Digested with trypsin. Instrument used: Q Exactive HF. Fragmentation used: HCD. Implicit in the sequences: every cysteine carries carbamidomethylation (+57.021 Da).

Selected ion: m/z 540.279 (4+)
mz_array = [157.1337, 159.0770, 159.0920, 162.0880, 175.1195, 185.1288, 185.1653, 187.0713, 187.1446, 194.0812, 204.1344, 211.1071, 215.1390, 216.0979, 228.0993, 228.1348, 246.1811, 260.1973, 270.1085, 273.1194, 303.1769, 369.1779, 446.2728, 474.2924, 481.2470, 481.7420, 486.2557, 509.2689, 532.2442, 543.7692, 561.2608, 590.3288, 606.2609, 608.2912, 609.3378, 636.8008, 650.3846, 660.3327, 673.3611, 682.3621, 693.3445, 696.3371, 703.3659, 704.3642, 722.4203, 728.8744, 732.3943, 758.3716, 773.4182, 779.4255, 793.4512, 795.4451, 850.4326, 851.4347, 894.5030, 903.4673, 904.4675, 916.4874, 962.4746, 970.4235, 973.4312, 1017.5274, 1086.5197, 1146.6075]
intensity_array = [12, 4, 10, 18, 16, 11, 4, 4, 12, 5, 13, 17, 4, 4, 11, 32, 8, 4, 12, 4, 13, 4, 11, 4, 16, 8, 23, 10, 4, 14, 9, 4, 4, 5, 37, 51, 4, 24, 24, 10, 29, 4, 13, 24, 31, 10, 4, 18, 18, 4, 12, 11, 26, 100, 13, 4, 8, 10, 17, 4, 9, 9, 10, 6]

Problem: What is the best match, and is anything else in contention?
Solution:
1. KYGPDVLLGEDGRPTQEQR | 0.99

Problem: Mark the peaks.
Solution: {"y(1)": 175.1195, "y(2)": 303.1769, "y(6)": 758.3716, "y(8)^2+": 486.2557, "y(9)": 1086.5197, "y(9)^2+": 543.7692, "y(10)^2+": 608.2912, "y(11)^2+": 636.8008, "y(12)^2+": 693.3445, "b(5)": 561.2608, "b(6)": 660.3327, "b(7)": 773.4182, "internal GPD": 270.1085, "internal GPDV": 369.1779}